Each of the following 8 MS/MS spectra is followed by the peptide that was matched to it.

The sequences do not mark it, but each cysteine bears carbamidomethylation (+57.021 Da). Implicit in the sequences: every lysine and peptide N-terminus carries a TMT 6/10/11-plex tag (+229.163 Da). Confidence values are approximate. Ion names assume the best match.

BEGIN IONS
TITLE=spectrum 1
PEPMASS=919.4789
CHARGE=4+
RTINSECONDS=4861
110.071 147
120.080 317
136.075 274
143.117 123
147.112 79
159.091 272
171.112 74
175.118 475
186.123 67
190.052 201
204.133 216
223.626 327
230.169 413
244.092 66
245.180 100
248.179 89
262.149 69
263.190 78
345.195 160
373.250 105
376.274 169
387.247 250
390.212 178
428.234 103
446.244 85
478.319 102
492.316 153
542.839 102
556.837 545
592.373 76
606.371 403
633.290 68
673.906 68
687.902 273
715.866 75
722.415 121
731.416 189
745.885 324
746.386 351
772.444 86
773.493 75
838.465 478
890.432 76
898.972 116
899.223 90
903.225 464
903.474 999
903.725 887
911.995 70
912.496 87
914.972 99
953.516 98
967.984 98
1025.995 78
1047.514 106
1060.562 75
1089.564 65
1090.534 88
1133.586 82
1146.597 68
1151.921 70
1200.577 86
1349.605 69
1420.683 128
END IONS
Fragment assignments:
m/z 175.118: y1 +R
m/z 446.244: y3 +RD
m/z 223.626: y3++
m/z 745.885: y13++
m/z 345.195: b1 +D
m/z 773.493: b3 +AK
m/z 387.247: b3++
m/z 492.316: b5++ +PL
m/z 556.837: b6++ +E
m/z 606.371: b7++ +V
m/z 687.902: b8++ +Y
m/z 731.416: b9++ +S
m/z 838.465: b11++ +VD
m/z 911.995: b12++ +F
m/z 428.234: y3-H2O
m/z 1047.514: y9-NH3
m/z 722.415: b9-H2O++
m/z 772.444: b10-NH3++
m/z 903.225: prec-CH4SO++++
m/z 914.972: prec-NH3++++
m/z 143.117: internal-LG-CO
m/z 171.112: internal-LG
m/z 120.080: imm(F)
m/z 136.075: imm(Y)
m/z 230.169: intact tag
m/z 746.386: y13++ M+1
m/z 903.474: prec-CH4SO++++ M+1
m/z 903.725: prec-CH4SO++++ M+2
m/z 912.496: b12++ M+1
Call: DAKPLEVYSVDFM[+15.9949]VDNAQLGFLVSDRDR as its M+1 isotope
Posterior probability: 0.90
Measured neutral mass: 3673.886 Da (M+1 peak)

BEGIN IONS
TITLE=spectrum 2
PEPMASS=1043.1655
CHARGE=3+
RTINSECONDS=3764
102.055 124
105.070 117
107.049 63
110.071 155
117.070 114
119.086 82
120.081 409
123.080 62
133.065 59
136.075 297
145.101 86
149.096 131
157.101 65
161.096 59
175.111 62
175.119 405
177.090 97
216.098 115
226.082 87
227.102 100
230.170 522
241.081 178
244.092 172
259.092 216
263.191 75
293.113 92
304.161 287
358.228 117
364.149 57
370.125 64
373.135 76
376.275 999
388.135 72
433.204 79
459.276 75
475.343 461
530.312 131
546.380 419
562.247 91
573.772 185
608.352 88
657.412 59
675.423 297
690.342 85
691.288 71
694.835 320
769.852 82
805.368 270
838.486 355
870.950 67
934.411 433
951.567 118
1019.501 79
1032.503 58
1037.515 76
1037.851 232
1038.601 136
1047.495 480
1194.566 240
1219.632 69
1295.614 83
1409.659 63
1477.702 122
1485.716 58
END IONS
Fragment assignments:
m/z 376.275: y1 +K
m/z 475.343: y2 +V
m/z 546.380: y3 +A
m/z 675.423: y4 +E
m/z 838.486: y5 +Y
m/z 951.567: y6 +L
m/z 1038.601: y7 +S
m/z 358.228: b1 +Q
m/z 459.276: b2 +T
m/z 530.312: b3 +A
m/z 690.342: b4 +C
m/z 805.368: b5 +D
m/z 934.411: b6 +E
m/z 1047.495: b7 +L
m/z 1194.566: b8 +F
m/z 1295.614: b9 +T
m/z 1409.659: b10 +N
m/z 657.412: y4-H2O
m/z 1019.501: a7
m/z 216.098: internal-TN
m/z 226.082: internal-NE-H2O
m/z 241.081: internal-EE-H2O
m/z 244.092: internal-NE
m/z 259.092: internal-EE
m/z 293.113: internal-EY
m/z 364.149: internal-YEA
m/z 370.125: internal-EEE-H2O
m/z 373.135: internal-NEE
m/z 388.135: internal-EEE
m/z 102.055: imm(E)
m/z 120.081: imm(F)
m/z 136.075: imm(Y)
m/z 230.170: intact tag
Call: QTACDELFTNEEEEYSLYEAVK as its M+1 isotope
Posterior probability: 0.99
Measured neutral mass: 3126.475 Da (M+1 peak)

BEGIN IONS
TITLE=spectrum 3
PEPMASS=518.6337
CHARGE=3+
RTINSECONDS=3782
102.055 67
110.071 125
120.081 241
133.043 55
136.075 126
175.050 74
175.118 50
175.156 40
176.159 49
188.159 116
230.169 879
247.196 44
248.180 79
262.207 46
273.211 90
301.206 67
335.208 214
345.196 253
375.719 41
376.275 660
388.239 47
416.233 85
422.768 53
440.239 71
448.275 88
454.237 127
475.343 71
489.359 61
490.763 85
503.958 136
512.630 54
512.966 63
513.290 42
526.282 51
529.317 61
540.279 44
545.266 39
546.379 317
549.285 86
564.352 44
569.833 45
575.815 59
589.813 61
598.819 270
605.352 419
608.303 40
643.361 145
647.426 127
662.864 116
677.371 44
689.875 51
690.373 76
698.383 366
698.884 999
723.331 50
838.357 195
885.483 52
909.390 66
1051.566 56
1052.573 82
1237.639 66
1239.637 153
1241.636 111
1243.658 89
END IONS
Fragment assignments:
m/z 376.275: y1 +K
m/z 475.343: y2 +V
m/z 546.379: y3 +A
m/z 647.426: y4 +T
m/z 513.290: y7++ +NIE[+21.9819]
m/z 569.833: y8++ +L
m/z 605.352: y9++ +A
m/z 345.196: b1 +D
m/z 416.233: b2 +A
m/z 529.317: b3 +L
m/z 643.361: b4 +N
m/z 388.239: a2
m/z 512.630: prec-H2O+++
m/z 230.169: intact tag
m/z 512.966: prec-H2O+++ M+1
Call: DALNIETAVK plus a sodium ion in place of a proton (+21.982 Da), site not determined
Posterior probability: 0.90
Measured neutral mass: 1552.879 Da

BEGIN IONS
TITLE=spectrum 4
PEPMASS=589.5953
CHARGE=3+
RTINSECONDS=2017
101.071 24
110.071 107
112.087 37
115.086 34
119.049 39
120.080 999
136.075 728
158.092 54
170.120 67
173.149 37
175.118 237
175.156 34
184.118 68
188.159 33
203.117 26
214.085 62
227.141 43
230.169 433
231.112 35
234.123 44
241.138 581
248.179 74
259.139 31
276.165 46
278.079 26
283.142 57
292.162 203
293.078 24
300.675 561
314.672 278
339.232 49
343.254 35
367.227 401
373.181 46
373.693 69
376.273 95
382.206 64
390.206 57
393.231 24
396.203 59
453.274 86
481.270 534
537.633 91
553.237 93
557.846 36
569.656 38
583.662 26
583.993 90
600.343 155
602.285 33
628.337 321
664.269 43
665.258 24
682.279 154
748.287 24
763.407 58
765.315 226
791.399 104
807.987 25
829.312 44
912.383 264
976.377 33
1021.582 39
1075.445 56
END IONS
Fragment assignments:
m/z 175.118: y1 +R
m/z 276.165: y2 +T
m/z 390.206: y3 +N
m/z 553.237: y4 +M[+31.9898]
m/z 682.279: y5 +E
m/z 829.312: y6 +M[+15.9949]
m/z 976.377: y7 +F
m/z 367.227: b1 +H
m/z 184.118: b1++
m/z 481.270: b2 +N
m/z 241.138: b2++
m/z 628.337: b3 +F
m/z 314.672: b3++
m/z 791.399: b4 +Y
m/z 396.203: b4++
m/z 158.092: y1-NH3
m/z 259.139: y2-NH3
m/z 373.181: y3-NH3
m/z 664.269: y5-H2O
m/z 665.258: y5-NH3
m/z 765.315: y6-CH4SO
m/z 912.383: y7-CH4SO
m/z 1075.445: y8-CH4SO
m/z 339.232: a1
m/z 453.274: a2
m/z 600.343: a3
m/z 763.407: a4
m/z 278.079: internal-M[+31.9898]N
m/z 293.078: internal-EM[+31.9898]
m/z 110.071: imm(H)
m/z 112.087: imm(R-NH3)
m/z 120.080: imm(F)
m/z 136.075: imm(Y)
m/z 230.169: intact tag
Call: HNFYFM[+15.9949]EM[+31.9898]NTR
Posterior probability: 0.90
Measured neutral mass: 1765.764 Da

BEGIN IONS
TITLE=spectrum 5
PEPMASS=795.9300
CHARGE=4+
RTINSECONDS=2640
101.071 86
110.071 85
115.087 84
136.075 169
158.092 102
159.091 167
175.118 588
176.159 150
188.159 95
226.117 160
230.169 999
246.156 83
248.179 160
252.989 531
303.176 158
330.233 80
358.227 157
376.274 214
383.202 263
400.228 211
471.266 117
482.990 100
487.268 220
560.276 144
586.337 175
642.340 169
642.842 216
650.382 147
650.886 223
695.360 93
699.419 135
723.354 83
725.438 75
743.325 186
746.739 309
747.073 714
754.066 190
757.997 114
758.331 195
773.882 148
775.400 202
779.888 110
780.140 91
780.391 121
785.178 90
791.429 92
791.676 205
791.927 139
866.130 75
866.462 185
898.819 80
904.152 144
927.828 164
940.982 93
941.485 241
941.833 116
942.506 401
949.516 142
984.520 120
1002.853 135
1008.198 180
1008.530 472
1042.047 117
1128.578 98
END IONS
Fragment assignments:
m/z 175.118: y1 +R
m/z 303.176: y2 +Q
m/z 400.228: y3 +P
m/z 471.266: y4 +A
m/z 642.340: y12++
m/z 940.982: y18++
m/z 746.739: y19+++ +K
m/z 358.227: b1 +Q
m/z 487.268: b2 +E
m/z 586.337: b3 +V
m/z 699.419: b4 +L
m/z 942.506: b6 +QD
m/z 650.382: b7++ +K
m/z 747.073: b16+++
m/z 866.130: b20+++
m/z 158.092: y1-NH3
m/z 383.202: y3-NH3
m/z 330.233: a1
m/z 791.429: prec-NH3++++
m/z 101.071: imm(Q)
m/z 230.169: intact tag
m/z 642.842: y12++ M+1
m/z 650.886: b7++ M+1
m/z 791.676: prec-NH3++++ M+1
m/z 791.927: prec-NH3++++ M+2
m/z 866.462: b20+++ M+1
m/z 941.485: y18++ M+1
Call: QEVLQDKPLSQGDRGEGATQLAPQR as its M+1 isotope
Posterior probability: 0.85
Next best: QEVLQDKPLSQ[+0.9840]GDRGEGATQLAPQR (confidence 0.05)
Measured neutral mass: 3179.691 Da (M+1 peak)

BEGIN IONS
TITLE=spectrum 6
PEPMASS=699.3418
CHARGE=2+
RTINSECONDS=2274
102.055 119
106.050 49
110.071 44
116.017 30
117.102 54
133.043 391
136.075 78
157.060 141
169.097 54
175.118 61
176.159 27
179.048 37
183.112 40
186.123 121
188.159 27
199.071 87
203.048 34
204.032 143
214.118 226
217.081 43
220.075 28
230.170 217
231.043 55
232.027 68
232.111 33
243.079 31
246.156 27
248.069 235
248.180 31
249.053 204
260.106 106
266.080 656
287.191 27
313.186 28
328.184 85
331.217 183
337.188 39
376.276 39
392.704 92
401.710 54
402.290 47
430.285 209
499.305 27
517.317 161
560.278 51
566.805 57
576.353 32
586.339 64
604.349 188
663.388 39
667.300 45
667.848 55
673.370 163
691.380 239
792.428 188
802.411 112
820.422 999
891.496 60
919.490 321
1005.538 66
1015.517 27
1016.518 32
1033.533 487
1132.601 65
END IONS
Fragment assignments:
m/z 106.050: y1 +S
m/z 266.080: y2 +C
m/z 331.217: b1 +T
m/z 430.285: b2 +V
m/z 517.317: b3 +S
m/z 604.349: b4 +S
m/z 691.380: b5 +S
m/z 820.422: b6 +E
m/z 919.490: b7 +V
m/z 1033.533: b8 +N
m/z 1132.601: b9 +V
m/z 248.069: y2-H2O
m/z 499.305: b3-H2O
m/z 586.339: b4-H2O
m/z 673.370: b5-H2O
m/z 802.411: b6-H2O
m/z 1015.517: b8-H2O
m/z 402.290: a2
m/z 576.353: a4
m/z 663.388: a5
m/z 792.428: a6
m/z 891.496: a7
m/z 1005.538: a8
m/z 186.123: internal-VN-CO
m/z 199.071: internal-SE-H2O
m/z 214.118: internal-VN
m/z 217.081: internal-SE
m/z 232.111: internal-VC-CO
m/z 260.106: internal-VC
m/z 313.186: internal-VNV
m/z 102.055: imm(E)
m/z 133.043: imm(C(cam))
m/z 230.170: intact tag
m/z 1016.518: b8-H2O M+1
Call: TVSSSEVNVCS
Posterior probability: 0.99
Measured neutral mass: 1396.669 Da; Cleavage: one end was not made by the enzyme

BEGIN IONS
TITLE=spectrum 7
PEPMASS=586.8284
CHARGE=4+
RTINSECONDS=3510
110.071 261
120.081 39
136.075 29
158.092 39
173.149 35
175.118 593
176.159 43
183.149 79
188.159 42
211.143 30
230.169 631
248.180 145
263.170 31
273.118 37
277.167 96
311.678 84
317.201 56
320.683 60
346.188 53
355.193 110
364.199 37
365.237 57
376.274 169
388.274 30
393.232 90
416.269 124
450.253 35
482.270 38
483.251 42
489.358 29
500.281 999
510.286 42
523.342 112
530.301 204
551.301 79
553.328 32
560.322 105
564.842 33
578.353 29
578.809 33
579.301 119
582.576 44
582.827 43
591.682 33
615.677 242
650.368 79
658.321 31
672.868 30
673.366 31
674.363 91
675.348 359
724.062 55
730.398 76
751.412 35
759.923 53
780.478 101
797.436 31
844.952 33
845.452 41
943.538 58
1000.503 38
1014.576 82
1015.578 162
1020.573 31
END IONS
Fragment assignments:
m/z 175.118: y1 +R
m/z 500.281: y4 +PID
m/z 759.923: y11++
m/z 317.201: b1 +S
m/z 416.269: b2 +V
m/z 553.328: b3 +H
m/z 277.167: b3++
m/z 320.683: b4++ +S
m/z 364.199: b5++ +S
m/z 615.677: b13+++
m/z 724.062: b16+++ +PID
m/z 158.092: y1-NH3
m/z 273.118: y2-NH3
m/z 482.270: y4-H2O
m/z 483.251: y4-NH3
m/z 751.412: y11-NH3++
m/z 311.678: b4-H2O++
m/z 355.193: b5-H2O++
m/z 388.274: a2
m/z 582.576: prec-NH3++++
m/z 183.149: internal-PL-CO
m/z 211.143: internal-PL
m/z 110.071: imm(H)
m/z 230.169: intact tag
m/z 582.827: prec-NH3++++ M+1
Call: SVHSSVPLLNSKDPIDR with a sodium ion in place of a proton (+21.982 Da) (unlocalised)
Posterior probability: 0.90
Measured neutral mass: 2343.284 Da

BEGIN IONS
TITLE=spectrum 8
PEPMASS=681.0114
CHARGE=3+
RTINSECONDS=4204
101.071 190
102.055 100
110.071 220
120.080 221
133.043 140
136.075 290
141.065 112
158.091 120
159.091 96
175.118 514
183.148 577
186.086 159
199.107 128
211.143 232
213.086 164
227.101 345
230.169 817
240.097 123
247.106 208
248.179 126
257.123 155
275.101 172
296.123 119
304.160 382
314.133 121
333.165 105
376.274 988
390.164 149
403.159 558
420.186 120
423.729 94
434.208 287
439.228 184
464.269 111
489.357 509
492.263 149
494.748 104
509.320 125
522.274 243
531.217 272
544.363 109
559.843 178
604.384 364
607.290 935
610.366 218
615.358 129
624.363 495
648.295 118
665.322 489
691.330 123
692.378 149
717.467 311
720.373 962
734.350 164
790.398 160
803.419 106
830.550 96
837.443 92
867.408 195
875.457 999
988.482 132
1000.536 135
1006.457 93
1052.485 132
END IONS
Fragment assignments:
m/z 175.118: y1 +R
m/z 439.228: y3 +YT
m/z 665.322: y5 +PE
m/z 333.165: y5++
m/z 875.457: y7 +PL
m/z 492.263: b2 +FD
m/z 607.290: b3 +D
m/z 720.373: b4 +L
m/z 867.408: b5 +M[+15.9949]
m/z 1052.485: b7 +AN
m/z 158.091: y1-NH3
m/z 648.295: y5-NH3
m/z 464.269: a2
m/z 692.378: a4
m/z 390.164: internal-PEY
m/z 102.055: imm(E)
m/z 120.080: imm(F)
m/z 136.075: imm(Y)
m/z 230.169: intact tag
Call: FDDLM[+15.9949]ANIPLPEYTR as its M+1 isotope
Posterior probability: 0.99
Measured neutral mass: 2040.012 Da (M+1 peak)

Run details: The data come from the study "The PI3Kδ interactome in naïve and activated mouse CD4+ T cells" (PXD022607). Sample species: Mus musculus. Conditions of this sample: material: CD4+ T cell blasts; extract: streptavidin affinity purification; mixed: p110δ-AviTag vs control pull-down, unstimulated vs TCR-stimulated. The protease used was trypsin. Run on Q Exactive Plus, fragmented with HCD.